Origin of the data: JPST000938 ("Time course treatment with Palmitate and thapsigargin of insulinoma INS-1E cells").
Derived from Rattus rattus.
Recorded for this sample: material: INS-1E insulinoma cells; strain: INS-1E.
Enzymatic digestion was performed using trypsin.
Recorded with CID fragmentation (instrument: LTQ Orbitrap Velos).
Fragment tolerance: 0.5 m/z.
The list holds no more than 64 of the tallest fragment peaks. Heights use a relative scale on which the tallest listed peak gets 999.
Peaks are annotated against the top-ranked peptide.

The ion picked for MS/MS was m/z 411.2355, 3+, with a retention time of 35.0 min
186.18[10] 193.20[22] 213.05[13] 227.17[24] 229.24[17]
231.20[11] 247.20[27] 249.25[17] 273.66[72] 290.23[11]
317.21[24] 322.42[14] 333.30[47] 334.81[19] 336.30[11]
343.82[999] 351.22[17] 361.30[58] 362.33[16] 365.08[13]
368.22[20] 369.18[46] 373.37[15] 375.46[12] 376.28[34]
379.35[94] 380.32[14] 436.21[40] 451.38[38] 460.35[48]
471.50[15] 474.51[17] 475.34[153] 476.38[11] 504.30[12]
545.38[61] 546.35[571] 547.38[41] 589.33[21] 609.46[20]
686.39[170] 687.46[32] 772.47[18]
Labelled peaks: 343.82: y6^2 | 546.35: b3 | 686.39: y6 | 475.34: b2 | 379.35: y7^2 | 361.30: y3 | 460.35: y4 | 547.38: b3 13C | 687.46: y6 13C | 589.33: y5 | 476.38: b2 13C
Best hit: [+304.2054]-GLAPEVADR
Probability: 99%
Modified residues: an iTRAQ 8-plex tag on the N-terminus | Molecular formula: C46[13C]7H90N15[15N]O17 | Mass error: -2.3 ppm | Precursor neutral mass: 1230.685 Da | Residues the ladder does not order: G1-L2, A7-R9